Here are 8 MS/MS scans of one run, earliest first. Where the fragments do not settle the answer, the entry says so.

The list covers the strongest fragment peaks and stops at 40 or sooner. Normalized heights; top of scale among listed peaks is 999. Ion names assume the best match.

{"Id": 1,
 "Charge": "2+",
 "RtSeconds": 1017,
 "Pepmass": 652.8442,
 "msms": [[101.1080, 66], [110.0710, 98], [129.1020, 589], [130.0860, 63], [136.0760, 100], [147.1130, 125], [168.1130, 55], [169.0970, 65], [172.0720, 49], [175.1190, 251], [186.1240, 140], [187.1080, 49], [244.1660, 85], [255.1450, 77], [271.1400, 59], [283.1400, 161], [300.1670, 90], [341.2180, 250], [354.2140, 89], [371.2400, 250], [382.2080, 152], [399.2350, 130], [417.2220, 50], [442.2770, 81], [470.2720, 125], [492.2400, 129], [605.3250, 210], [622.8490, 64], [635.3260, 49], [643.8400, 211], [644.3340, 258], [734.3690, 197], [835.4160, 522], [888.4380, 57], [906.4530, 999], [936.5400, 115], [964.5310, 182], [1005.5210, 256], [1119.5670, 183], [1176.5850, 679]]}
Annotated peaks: 101.1080: a1+; 168.1130: b2-H2O+; 169.0970: b2-NH3+; 172.0720: int. GN; 175.1190: y1+; 186.1240: b2+; 271.1400: int. GNV; 283.1400: b3-NH3+; 300.1670: b3+; 371.2400: a4+; 382.2080: b4-NH3+; 399.2350: b4+; 442.2770: a5+; 470.2720: b5+; 492.2400: y4+; 605.3250: y5+; 643.8400: precursor-H2O++; 644.3340: precursor-NH3++; 734.3690: y6+; 835.4160: y7+; 888.4380: y8-H2O+; 906.4530: y8+; 1005.5210: y9+; 1119.5670: y10+; 1176.5850: y11+
Peptide: KGNVATEISTER, secure

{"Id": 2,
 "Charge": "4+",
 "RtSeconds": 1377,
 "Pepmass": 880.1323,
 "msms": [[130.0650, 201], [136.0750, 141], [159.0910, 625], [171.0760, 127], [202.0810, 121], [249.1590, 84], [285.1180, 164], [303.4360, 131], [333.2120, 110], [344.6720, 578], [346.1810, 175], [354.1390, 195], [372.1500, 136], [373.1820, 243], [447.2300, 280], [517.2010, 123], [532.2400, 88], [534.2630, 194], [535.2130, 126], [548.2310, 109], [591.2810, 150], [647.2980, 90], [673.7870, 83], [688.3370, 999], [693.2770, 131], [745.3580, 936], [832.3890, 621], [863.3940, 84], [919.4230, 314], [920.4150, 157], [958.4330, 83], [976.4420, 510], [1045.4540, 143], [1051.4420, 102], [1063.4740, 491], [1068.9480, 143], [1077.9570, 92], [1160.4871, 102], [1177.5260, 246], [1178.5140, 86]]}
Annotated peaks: 136.0750: Y immonium; 159.0910: W immonium; 202.0810: b3+; 285.1180: b4-H2O+; 344.6720: y7++; 346.1810: y3+; 372.1500: b5-H2O+; 373.1820: y8++; 447.2300: y4+; 532.2400: y12++; 534.2630: y5+; 535.2130: b6-H2O+; 591.2810: y6+; 673.7870: y14-NH3++; 688.3370: y7+; 693.2770: b8-H2O+; 745.3580: y8+; 832.3890: y9+; 919.4230: y10+; 958.4330: y11-H2O+; 976.4420: y11+; 1045.4540: y12-H2O+; 1063.4740: y12+; 1068.9480: b23-H2O++; 1077.9570: b23++; 1160.4871: y13-NH3+; 1177.5260: y13+
Peptide: GGSTSYGTGSETESPRNPSSAGSWNSGSSGPGSTGNR, probable

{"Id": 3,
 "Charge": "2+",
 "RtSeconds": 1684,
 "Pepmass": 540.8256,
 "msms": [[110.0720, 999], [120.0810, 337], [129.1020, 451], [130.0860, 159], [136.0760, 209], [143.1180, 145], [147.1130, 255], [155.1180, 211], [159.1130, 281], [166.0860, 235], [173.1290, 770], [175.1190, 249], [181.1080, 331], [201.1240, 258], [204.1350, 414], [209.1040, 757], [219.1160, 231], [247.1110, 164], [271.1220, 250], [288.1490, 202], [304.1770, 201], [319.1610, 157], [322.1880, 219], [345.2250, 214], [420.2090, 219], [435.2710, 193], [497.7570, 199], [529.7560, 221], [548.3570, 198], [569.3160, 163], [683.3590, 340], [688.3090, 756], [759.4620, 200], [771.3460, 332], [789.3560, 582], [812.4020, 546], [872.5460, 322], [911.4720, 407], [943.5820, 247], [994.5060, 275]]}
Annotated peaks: 110.0720: H immonium; 129.1020: y1-H2O+; 130.0860: y1-NH3+; 147.1130: y1+; 181.1080: a2+; 204.1350: y2+; 209.1040: b2+; 304.1770: b3-H2O+; 319.1610: y3+; 322.1880: b3+; 420.2090: y4+; 435.2710: b4+; 548.3570: b5+; 759.4620: y7+; 872.5460: y8+; 943.5820: y9+
Peptide: HAIILLTDGK, secure
Probably mixed in: MRPSTDTITVM[+15.9949]VENSHGLR [z=4] - 175.1190: y1+; 288.1490: b2+; 345.2250: y3+; 569.3160: y5+; 683.3590: y6+; 688.3090: b6+; 789.3560: b7+; 812.4020: y7+; 911.4720: y8+

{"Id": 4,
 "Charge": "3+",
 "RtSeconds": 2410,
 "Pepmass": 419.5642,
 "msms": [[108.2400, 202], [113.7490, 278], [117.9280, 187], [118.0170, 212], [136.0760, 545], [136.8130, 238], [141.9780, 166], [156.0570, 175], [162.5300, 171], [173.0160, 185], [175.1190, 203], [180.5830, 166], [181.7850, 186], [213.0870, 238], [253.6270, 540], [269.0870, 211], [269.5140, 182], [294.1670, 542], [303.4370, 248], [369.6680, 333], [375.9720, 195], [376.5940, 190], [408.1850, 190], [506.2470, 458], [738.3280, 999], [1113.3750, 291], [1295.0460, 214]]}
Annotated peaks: nothing assigned
Peptide: no peptide assigned

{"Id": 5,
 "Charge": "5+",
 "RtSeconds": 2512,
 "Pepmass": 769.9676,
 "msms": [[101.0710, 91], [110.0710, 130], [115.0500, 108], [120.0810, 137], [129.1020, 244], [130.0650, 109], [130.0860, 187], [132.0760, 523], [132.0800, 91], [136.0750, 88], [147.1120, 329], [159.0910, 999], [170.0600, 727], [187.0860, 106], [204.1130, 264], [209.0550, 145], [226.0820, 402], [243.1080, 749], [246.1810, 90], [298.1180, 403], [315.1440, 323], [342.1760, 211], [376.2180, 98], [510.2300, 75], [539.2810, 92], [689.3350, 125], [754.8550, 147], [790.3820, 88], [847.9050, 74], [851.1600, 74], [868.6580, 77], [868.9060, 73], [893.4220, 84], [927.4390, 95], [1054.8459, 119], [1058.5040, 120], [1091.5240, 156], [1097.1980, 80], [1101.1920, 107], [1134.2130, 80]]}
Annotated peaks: nothing assigned
Peptide: unidentified

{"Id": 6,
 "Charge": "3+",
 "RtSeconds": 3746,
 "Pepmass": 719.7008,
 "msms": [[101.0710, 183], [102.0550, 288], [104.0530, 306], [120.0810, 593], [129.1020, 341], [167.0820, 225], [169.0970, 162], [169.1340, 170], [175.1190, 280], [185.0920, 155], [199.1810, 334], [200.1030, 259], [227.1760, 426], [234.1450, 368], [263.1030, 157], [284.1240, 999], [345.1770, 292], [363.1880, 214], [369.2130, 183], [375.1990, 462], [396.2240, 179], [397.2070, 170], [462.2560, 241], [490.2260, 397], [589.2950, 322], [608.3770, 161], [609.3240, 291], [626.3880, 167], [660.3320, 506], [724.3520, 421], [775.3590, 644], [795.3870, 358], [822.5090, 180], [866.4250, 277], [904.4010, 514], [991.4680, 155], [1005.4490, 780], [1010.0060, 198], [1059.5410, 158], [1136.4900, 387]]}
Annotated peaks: 101.0710: Q immonium; 102.0550: E immonium; 104.0530: M immonium; 175.1190: y1+; 199.1810: a2+; 200.1030: int. AQ; 227.1760: b2+; 369.2130: int. TPVA; 375.1990: y3+; 396.2240: int. PVAQ; 490.2260: y4+; 589.2950: y5+; 608.3770: b6-H2O+; 626.3880: b6+; 660.3320: y6+; 775.3590: y7+; 822.5090: b8+; 904.4010: y8+; 1005.4490: y9+; 1136.4900: y10+
Peptide: ILLQGTPVAQMTEDAVDAER, secure

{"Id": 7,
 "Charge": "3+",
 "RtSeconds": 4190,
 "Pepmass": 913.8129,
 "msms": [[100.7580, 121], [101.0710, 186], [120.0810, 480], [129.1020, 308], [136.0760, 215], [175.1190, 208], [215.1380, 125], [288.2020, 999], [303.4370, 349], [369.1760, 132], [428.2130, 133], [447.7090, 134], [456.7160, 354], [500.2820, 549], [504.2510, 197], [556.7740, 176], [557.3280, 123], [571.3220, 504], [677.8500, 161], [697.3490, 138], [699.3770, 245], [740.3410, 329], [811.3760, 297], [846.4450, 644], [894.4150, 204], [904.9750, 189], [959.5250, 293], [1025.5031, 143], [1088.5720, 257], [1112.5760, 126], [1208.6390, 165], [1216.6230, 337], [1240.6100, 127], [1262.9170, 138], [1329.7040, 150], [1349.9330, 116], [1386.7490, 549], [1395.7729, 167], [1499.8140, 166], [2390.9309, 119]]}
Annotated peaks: 101.0710: Q immonium; 120.0810: F immonium; 175.1190: y1+; 215.1380: int. TL; 288.2020: y2+; 428.2130: int. GLQE; 447.7090: b8-H2O++; 456.7160: b8++; 500.2820: y4+; 504.2510: b9-H2O++; 556.7740: b10++; 571.3220: y5+; 697.3490: b13-NH3++; 699.3770: y6+; 740.3410: b6+; 811.3760: b7+; 846.4450: y7+; 894.4150: b8-H2O+; 959.5250: y8+; 1025.5031: b9+; 1088.5720: y9+; 1216.6230: y10+; 1240.6100: b11+; 1329.7040: y11+; 1386.7490: y12+; 1499.8140: y13+
Peptide: HQM[+15.9949]DLVATLSQLGLQELFQAPDLR, secure

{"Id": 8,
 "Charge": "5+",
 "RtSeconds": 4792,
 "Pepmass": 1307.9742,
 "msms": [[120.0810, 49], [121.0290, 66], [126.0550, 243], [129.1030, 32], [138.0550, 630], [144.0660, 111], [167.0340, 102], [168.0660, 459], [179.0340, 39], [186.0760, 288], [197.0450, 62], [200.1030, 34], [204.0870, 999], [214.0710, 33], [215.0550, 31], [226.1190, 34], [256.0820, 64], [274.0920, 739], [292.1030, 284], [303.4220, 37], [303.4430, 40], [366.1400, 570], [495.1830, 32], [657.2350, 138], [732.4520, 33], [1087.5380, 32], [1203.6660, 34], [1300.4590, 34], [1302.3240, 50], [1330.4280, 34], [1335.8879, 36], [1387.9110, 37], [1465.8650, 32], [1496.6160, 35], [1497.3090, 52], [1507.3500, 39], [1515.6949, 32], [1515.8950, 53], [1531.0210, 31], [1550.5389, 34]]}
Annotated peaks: nothing assigned
Peptide: unassigned

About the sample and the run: The study's record names Homo sapiens and Mycobacterium tuberculosis H37Rv. Proof-of-concept study testing whether pulmonary tuberculosis can be diagnosed from exhaled breath condensate (EBC) by detecting Mycobacterium tuberculosis lipids, lipoarabinomannan and proteins. Label-free proteomics compared individual EBCs from smear-positive adult TB patients and culture- or smear-positive children with healthy adults, healthy children and adults with bacterial pneumonia, and followed some children during anti-TB treatment. Sample details: material: exhaled breath condensate; extract: total protein, trypsin digest. For digestion, trypsin was used. Mass spectrometer: Q Exactive HF-X.